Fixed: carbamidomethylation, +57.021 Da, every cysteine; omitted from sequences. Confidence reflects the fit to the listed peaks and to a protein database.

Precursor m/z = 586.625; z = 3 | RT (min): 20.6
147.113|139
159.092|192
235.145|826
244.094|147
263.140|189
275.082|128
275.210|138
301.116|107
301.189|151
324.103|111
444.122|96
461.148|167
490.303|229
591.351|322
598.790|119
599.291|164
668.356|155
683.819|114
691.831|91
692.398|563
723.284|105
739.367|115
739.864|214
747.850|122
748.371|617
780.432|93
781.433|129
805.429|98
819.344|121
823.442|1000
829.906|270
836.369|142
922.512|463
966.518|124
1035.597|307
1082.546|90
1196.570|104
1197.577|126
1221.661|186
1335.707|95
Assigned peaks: y1 = 147.113; y2 = 275.210; y5 = 490.303; y6 = 591.351; y7 = 692.398; y8 = 823.442; y9 = 922.512; y10 = 1035.597; y12 = 1221.661; y13 = 1335.707; y13²⁺ = 668.356; y14²⁺ = 748.371; y15²⁺ = 829.906; b2 = 263.140; b6 = 723.284; b7 = 836.369; y8-H2O = 805.429; y14-H2O²⁺ = 739.367; y14-NH3²⁺ = 739.864; b7-NH3 = 819.344; a2 = 235.145; int(CN) = 275.082; int(NGE) = 301.116; int(YC) = 324.103; int(CNGE) = 461.148
Putative IDs:
1. VYCNGELVMTTGGTKK [very high]
Modifications: only the fixed ones
Matched intensity: 79%
Species: Arabidopsis thaliana
Order not fixed by the main ion series: G5-E6, G12-T14

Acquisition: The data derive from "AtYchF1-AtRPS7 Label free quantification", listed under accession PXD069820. Sample source (organism): Arabidopsis thaliana. Label-free proteomics of Arabidopsis seedlings overexpressing AtYchF1 or AtRPS7 in their respective knockdown mutant backgrounds. Lines expressing interaction-deficient mutant forms are included to assess the functional significance of the YchF1–RPS7 interaction, with Columbia wild type as a control. Sample conditions: material: whole seedlings; time: 11 days old. Proteolysis: trypsin. Instrument: Orbitrap Fusion Lumos; fragmentation: HCD.